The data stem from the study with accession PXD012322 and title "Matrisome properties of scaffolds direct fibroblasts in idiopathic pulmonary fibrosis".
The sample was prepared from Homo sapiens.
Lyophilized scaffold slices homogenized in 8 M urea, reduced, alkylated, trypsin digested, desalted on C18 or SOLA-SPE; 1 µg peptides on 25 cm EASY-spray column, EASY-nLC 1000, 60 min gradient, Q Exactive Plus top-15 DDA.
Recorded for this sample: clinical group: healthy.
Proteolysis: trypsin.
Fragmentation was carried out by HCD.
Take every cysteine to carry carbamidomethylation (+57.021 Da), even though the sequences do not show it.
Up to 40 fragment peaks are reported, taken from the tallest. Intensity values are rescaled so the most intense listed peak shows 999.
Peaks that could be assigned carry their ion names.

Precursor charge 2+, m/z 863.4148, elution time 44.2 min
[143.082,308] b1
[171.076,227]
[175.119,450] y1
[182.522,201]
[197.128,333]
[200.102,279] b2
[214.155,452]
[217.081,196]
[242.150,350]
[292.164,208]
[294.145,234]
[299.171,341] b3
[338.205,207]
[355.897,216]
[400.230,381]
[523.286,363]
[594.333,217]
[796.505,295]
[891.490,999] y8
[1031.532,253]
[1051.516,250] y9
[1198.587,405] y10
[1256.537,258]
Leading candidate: [Carbamyl]-VGVNDFCPMGFGVKR
Estimated confidence: more likely than not, 80%
Other contenders: nothing close
Precursor neutral mass: 1724.815 Da